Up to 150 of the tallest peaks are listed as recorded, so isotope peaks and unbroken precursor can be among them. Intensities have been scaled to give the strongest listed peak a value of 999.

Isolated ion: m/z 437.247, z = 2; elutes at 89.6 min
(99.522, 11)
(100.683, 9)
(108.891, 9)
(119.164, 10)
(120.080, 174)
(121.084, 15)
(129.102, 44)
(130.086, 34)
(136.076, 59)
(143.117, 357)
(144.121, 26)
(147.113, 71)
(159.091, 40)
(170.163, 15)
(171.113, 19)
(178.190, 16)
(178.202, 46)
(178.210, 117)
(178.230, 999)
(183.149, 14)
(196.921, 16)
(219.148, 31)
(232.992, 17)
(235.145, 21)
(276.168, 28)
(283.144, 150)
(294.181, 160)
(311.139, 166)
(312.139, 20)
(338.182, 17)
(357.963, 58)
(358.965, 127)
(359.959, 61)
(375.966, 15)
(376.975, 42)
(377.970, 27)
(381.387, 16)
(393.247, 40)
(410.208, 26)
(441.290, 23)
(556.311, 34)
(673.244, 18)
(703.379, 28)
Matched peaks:
- y1, 147.113
- y2, 294.181
- y3, 393.247
- y4, 556.311
- y5, 703.379
- b2, 171.113
- y1-H2O, 129.102
- y1-NH3, 130.086
- y2-H2O, 276.168
- a2, 143.117
- internal FYV, 410.208
- imm F, 120.080
- imm Y, 136.076
- imm F+i, 121.084
- a2+i, 144.121
Peptide: GIFYVFK
Match probability: 0.99
Other contenders: none close
Modifications: none; Calculated monoisotopic mass: 872.4796 Da; Share of listed intensity explained: 35%; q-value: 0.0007; Precursor neutral mass: 872.479 Da; Residues the ladder does not order: G1-I2

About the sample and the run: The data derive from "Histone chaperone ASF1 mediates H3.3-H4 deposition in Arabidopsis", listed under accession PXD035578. Species: Arabidopsis thaliana. Sample details: strain: Col-0; method: IP-MS, 140 min gradient, Orbitrap. Enzymatic digestion was performed using trypsin. Note that fragmentation was by HCD.